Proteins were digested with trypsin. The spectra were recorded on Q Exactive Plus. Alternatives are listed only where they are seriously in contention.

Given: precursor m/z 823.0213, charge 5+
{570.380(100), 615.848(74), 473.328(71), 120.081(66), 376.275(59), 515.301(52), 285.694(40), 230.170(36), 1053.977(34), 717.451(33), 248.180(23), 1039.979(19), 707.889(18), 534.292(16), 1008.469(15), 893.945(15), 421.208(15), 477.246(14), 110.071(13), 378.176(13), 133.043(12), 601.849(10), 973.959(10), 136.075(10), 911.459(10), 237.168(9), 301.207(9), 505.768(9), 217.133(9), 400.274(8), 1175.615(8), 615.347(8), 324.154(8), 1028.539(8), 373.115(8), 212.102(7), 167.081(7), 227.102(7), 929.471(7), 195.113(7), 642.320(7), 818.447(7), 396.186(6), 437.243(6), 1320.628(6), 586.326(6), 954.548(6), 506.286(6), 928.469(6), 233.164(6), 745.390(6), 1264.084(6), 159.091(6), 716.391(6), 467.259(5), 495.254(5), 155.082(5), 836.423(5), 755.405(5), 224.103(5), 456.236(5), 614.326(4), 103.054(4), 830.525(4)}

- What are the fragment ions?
  376.275: y(1) +K(+229.16), 473.328: y(2) +P, 237.168: y(2)(2+), 570.380: y(3) +P, 285.694: y(3)(2+), 717.451: y(4) +F, 830.525: y(5) +I, 954.548: y(16)(2+), 301.207: b(1) +(+229.16)-A, 400.274: b(2) +V, 515.301: b(3) +D, 615.848: b(7)(2+), 707.889: b(9)(2+) +PS, 836.423: b(11)(2+) +PC(+57.02), 893.945: b(12)(2+) +D, 973.959: b(13)(2+) +C(+57.02), 1053.977: b(14)(2+) +C(+57.02), 1264.084: b(18)(2+), 1320.628: b(19)(2+) +L, 155.082: int(PG), 195.113: int(PP), 212.102: int(PGG), 227.102: int(PE), 324.154: int(PPE), 373.115: int(PC(+57.02)D), 396.186: int(PGGPS), 421.208: int(PPPE), 495.254: int(PGGPSV), 534.292: int(PPPEL), 615.347: int(C(+57.02)K(+229.16)P), 716.391: int(PTC(+57.02)K(+229.16)), 120.081: Imm-F, 133.043: Imm-C(cam), 230.170: tag ion

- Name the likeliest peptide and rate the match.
  (+229.16)-AVDPTC(+57.02)K(+229.16)PSPC(+57.02)DC(+57.02)C(+57.02)PPPELPGGPSVFIFPPK(+229.16) 99%

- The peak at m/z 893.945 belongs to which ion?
  The annotation at m/z 893.945 is b(12)(2+), which stands for the first 12 residues (AVDPTCKPSPCD), charge 2+.